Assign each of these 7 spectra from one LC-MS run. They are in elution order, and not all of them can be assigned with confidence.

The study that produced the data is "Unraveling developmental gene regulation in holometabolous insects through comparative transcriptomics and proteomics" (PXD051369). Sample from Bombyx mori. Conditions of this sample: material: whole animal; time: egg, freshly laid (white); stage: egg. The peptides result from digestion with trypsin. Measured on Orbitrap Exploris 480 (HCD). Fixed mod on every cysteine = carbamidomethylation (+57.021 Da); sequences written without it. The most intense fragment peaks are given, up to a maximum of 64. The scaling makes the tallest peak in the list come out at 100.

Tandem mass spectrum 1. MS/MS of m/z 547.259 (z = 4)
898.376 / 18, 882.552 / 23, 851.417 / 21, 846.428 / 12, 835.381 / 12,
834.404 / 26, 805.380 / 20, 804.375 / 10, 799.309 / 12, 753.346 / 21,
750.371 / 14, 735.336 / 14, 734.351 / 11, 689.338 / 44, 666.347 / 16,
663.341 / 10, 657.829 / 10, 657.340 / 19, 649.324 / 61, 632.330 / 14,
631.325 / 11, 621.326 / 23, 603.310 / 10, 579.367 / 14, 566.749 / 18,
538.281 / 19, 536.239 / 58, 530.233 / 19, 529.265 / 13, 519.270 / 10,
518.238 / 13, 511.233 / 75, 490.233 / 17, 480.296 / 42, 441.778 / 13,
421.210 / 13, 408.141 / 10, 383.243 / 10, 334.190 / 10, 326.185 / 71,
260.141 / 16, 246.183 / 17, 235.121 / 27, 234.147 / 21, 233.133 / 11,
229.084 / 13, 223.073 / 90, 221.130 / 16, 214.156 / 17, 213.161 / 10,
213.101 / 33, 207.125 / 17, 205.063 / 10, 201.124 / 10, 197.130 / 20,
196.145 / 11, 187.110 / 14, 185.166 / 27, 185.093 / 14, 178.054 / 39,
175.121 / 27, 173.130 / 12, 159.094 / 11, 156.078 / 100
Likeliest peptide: KYEDICPSTHNM(ox)DVPHVK (confidence 90%)
Labelled peaks: [(246.183, "y2"), (383.243, "y3"), (421.210, "b3"), (480.296, "y4"), (536.239, "b4"), (579.367, "y5"), (621.326, "a5"), (649.324, "b5"), (657.340, "y12-CH4SO²⁺"), (689.338, "y12²⁺")]

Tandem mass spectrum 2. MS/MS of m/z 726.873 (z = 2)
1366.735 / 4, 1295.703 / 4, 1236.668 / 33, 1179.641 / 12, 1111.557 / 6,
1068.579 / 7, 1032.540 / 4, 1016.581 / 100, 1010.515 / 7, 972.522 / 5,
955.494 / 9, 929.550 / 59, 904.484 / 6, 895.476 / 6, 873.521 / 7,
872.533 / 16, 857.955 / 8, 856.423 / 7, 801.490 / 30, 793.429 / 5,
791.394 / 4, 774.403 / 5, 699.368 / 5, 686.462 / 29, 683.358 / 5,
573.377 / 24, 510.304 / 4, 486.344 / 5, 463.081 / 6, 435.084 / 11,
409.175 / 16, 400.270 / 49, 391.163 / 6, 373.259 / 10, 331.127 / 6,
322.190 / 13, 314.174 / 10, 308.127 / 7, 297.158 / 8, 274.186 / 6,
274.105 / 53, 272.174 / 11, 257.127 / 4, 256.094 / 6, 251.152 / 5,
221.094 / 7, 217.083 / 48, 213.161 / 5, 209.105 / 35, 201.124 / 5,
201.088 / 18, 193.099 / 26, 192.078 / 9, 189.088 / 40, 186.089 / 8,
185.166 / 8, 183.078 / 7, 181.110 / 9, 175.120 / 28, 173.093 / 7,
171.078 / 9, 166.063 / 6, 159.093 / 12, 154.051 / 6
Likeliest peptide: SEGYSGADISIVVR (confidence 99%)
Labelled peaks: [(175.120, "y1"), (185.166, "IV-CO internal"), (189.088, "a2"), (193.099, "GY-CO internal"), (201.124, "IS internal"), (213.161, "IV internal"), (217.083, "b2"), (221.094, "GY internal"), (256.094, "b3-H2O"), (274.105, "b3"), (274.186, "y2"), (308.127, "GYS internal"), (331.127, "SGAD internal"), (373.259, "y3"), (486.344, "y4"), (573.377, "y5"), (683.358, "y13²⁺"), (686.462, "y6"), (801.490, "y7"), (872.533, "y8"), (929.550, "y9"), (1016.581, "y10"), (1179.641, "y11"), (1236.668, "y12")]

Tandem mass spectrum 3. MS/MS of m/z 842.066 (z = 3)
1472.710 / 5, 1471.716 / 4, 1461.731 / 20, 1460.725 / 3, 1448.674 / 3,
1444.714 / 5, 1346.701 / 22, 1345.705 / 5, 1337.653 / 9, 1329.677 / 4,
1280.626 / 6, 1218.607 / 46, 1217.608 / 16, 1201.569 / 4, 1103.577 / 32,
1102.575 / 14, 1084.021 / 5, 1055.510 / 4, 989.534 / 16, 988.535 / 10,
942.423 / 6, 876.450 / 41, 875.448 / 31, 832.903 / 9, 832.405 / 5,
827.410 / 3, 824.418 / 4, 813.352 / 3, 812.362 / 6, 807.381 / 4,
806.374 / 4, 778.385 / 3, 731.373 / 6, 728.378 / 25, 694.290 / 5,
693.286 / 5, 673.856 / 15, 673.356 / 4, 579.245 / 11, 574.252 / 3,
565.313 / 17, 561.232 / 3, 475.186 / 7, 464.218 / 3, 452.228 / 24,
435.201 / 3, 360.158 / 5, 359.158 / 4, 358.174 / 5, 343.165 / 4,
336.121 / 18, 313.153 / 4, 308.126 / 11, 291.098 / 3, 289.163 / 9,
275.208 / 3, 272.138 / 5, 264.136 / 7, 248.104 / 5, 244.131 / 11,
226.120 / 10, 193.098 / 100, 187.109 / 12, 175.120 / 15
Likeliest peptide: SVGNPFDDVQQGPQIDEEMYKK (confidence 90%)
Labelled peaks: [(187.109, "b2"), (226.120, "b3-H2O"), (244.131, "b3"), (275.208, "y2"), (358.174, "b4"), (827.410, "y6"), (942.423, "y7"), (1055.510, "y8"), (1084.021, "y18²⁺"), (1280.626, "y10"), (1337.653, "y11"), (1448.674, "y12-NH3")]

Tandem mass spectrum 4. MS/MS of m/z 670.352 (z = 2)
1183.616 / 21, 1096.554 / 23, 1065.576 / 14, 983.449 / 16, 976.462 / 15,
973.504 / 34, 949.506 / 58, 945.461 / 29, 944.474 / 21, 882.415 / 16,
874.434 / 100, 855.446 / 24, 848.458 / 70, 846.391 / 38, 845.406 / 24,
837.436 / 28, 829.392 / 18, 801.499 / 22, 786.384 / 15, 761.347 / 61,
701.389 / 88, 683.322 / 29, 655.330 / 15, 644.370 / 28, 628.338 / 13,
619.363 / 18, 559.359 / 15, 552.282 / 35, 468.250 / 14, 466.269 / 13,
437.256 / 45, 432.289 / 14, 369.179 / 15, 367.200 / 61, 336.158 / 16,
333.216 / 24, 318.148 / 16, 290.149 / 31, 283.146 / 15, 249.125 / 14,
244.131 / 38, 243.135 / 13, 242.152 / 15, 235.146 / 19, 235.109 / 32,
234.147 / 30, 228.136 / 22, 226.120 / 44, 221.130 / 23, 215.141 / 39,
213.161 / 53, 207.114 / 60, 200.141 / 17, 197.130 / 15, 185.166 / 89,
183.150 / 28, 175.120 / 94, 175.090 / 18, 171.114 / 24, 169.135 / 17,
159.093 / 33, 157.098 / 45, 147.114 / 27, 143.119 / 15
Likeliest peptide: GVSFTFGPDVVSK (confidence 99%)
Labelled peaks: [(147.114, "y1"), (157.098, "b2"), (226.120, "b3-H2O"), (234.147, "y2"), (244.131, "b3"), (318.148, "SFT-H2O internal"), (333.216, "y3"), (336.158, "SFT internal"), (369.179, "GPDV internal"), (432.289, "y4"), (644.370, "y6"), (701.389, "y7"), (848.458, "y8"), (949.506, "y9"), (1183.616, "y11")]

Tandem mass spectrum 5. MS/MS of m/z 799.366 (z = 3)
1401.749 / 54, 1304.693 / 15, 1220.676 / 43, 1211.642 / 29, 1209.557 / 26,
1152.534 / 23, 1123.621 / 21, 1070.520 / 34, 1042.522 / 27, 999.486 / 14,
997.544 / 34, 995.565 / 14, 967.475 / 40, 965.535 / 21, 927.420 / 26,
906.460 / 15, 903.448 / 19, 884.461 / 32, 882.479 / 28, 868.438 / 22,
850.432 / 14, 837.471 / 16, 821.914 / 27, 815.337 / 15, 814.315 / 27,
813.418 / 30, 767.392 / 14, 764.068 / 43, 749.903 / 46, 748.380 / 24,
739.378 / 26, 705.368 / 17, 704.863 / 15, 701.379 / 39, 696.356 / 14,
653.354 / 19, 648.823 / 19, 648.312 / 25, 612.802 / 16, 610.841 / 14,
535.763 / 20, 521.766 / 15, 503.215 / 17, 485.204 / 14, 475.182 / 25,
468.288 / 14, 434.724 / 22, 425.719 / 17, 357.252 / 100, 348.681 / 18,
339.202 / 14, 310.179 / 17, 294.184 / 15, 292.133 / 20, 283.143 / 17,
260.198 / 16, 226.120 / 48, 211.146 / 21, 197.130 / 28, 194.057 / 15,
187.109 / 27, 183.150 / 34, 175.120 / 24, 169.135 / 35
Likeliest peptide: SVGNPFDDVQQGPQIDEEMYK (confidence 90%)
Labelled peaks: [(187.109, "b2"), (226.120, "b3-H2O"), (310.179, "y2"), (927.420, "y7"), (1152.534, "y9"), (1209.557, "y10")]

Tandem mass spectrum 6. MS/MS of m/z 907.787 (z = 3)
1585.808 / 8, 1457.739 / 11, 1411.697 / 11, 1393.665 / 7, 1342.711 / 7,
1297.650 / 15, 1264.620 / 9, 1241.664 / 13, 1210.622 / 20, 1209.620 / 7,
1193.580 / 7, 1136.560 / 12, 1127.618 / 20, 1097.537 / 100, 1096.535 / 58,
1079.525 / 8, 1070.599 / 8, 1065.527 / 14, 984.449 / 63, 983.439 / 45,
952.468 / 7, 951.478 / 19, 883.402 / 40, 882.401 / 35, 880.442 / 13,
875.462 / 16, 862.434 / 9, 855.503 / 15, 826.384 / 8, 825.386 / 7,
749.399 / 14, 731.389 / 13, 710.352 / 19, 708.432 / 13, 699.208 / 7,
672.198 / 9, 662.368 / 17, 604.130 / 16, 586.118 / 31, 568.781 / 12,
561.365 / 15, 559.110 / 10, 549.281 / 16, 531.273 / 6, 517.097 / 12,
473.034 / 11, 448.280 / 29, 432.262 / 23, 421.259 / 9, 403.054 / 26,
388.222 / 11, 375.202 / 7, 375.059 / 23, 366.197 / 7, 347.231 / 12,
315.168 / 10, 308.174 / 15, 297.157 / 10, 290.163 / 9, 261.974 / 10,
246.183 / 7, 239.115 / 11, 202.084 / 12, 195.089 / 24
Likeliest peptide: HTGPGVLSMANAGADTNGSQFFITTVK (confidence 99%)
Labelled peaks: [(239.115, "b2"), (246.183, "y2"), (347.231, "y3"), (366.197, "b8-H2O²⁺"), (375.202, "b8²⁺"), (448.280, "y4"), (531.273, "b6-H2O"), (549.281, "b6"), (561.365, "y5"), (568.781, "b12²⁺"), (662.368, "b7"), (708.432, "y6"), (731.389, "b8-H2O"), (749.399, "b8"), (826.384, "b18²⁺"), (855.503, "y7"), (862.434, "b9-H2O"), (880.442, "b9"), (951.478, "b10"), (1065.527, "b11"), (1070.599, "y9"), (1127.618, "y10"), (1136.560, "b12"), (1193.580, "b13"), (1241.664, "y11"), (1264.620, "b14"), (1342.711, "y12"), (1457.739, "y13"), (1585.808, "y15")]

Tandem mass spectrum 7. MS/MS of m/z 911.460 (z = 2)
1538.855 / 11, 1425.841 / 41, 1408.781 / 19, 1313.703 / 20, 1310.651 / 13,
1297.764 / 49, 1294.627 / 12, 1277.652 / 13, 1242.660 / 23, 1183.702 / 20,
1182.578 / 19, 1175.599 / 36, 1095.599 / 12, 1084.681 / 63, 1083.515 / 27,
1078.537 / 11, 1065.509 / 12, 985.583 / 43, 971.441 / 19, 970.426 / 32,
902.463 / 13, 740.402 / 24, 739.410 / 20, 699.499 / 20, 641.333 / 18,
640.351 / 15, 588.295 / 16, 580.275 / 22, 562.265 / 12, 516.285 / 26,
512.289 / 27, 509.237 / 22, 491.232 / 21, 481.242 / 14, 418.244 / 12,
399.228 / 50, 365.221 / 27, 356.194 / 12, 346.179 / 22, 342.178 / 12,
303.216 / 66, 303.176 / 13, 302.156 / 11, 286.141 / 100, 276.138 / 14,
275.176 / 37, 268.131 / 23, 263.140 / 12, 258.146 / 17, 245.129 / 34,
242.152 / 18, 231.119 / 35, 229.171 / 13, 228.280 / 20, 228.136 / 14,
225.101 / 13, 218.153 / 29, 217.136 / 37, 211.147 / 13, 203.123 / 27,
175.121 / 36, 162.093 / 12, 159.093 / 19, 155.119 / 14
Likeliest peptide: VMAPFTPFLTEFMYK (confidence 60%)
Labelled peaks: [(203.123, "a2"), (231.119, "b2"), (302.156, "b3"), (588.295, "y4"), (902.463, "prec-H2O²⁺"), (1078.537, "y8"), (1175.599, "y9")]